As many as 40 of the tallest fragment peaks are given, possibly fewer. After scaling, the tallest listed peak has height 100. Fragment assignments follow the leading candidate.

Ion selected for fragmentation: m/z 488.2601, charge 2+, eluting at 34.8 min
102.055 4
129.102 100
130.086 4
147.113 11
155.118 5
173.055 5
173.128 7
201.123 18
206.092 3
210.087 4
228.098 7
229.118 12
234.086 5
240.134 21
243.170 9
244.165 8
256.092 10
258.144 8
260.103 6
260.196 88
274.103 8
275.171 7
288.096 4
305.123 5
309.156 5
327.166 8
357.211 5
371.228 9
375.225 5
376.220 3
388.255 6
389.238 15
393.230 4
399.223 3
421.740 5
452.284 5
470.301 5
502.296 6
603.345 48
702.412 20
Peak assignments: y1+ +K 147.113; y3+ +GA 275.171; y4+ +L 388.255; y5+ +N 502.296; y6+ +T 603.345; y7+ +V 702.412; b2+ +DG 173.055; b3+ +T 274.103; y1-H2O+ 129.102; y1-NH3+ 130.086; y2-NH3+ 201.123; y3-NH3+ 258.144; y4-NH3+ 371.228; y8-H2O++ 393.230; y9-H2O++ 421.740; b3-H2O+ 256.092
First choice: DGTVTNLGAK (very strong, 99%)
Modified residues: none | Molecular formula: C40H70N12O16 | Intensity explained: 53% | Bonds covered: 7 of 9 | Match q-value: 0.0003 | Neutral mass: 974.506 Da | Order taken from the database: D1-G2, G8-A9

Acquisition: The material is from Blautia producta ATCC 27340 = DSM 2950. Sample conditions: strain: DSM 2950; genome: CP039126; material: cells; time: exponential phase; medium: YCFA; extract: low-molecular-weight fraction, basic depletion (ACN/TEAB). Protease for the digest: trypsin. Fragmentation was carried out by HCD.